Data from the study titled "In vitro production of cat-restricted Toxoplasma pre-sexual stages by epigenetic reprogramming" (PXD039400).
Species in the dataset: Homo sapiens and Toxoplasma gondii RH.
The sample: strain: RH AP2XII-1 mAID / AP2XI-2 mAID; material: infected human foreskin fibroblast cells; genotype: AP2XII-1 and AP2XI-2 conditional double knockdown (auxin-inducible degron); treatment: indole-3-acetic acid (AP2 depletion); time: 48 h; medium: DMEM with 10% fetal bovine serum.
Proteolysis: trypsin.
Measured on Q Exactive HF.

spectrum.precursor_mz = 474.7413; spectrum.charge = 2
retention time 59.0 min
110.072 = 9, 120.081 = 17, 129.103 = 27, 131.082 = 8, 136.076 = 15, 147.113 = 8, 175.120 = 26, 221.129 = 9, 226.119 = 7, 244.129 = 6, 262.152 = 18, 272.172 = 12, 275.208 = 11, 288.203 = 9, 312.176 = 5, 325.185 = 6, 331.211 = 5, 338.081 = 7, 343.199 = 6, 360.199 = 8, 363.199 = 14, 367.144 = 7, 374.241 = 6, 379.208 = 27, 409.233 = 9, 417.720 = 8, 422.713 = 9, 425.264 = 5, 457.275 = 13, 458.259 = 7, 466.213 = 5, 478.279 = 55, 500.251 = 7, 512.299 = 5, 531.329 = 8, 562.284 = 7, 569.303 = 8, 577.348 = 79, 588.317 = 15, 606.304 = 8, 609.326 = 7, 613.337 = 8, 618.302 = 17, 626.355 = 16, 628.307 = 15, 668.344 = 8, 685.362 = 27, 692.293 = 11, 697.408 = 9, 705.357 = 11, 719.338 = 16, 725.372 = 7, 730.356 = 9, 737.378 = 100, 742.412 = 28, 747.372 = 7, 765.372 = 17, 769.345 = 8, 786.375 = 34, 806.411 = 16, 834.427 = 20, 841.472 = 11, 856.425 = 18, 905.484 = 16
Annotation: 120.081 (imm. F), 175.120 (y1), 379.208 (y3), 417.720 (y7++), 478.279 (y4), 577.348 (y5), 737.378 (y6), 834.427 (y7)
Candidate: NPC(+57.02)VVGFR - very high
Modified residues: carbamidomethylation on C3; Error: +3.5 ppm; Matched intensity: 35%; Backbone bonds with an ion: 6 of 7; Protein match: IMC sub-compartment protein ISP3 (BN1205_101640, B9PJE6)